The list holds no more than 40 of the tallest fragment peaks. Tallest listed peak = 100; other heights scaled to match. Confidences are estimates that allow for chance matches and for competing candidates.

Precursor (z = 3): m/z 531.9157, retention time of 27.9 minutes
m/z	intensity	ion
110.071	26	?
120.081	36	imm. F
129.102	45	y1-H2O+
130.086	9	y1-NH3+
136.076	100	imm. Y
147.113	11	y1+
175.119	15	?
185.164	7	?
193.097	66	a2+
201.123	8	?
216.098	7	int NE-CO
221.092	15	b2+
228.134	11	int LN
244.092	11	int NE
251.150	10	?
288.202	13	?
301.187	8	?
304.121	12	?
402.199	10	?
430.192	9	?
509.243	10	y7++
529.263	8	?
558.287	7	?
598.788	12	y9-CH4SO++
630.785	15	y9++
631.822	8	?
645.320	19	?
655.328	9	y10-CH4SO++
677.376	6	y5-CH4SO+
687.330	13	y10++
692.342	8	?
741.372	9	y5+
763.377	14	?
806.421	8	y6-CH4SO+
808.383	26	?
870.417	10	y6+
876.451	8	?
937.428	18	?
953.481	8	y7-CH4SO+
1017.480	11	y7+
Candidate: GYLNEFEQM(+15.99)YRK, probability 0.99
Theoretical neutral mass: 1592.7293 Da | Source protein: Uncharacterized protein (pdam_00001018, A0A3M6T619) | Protein positions: 50-61 | Observed mass: 1592.725 Da | Order taken from the database: G1-Y2, N4-E5, Q8-R11

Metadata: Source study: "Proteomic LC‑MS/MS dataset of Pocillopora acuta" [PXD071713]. Source organism: Pocillopora acuta. Sample details: material: whole larvae (pool of 10); time: stage 4 settler. For digestion, trypsin was used. Recorded with HCD fragmentation (instrument: Q Exactive HF).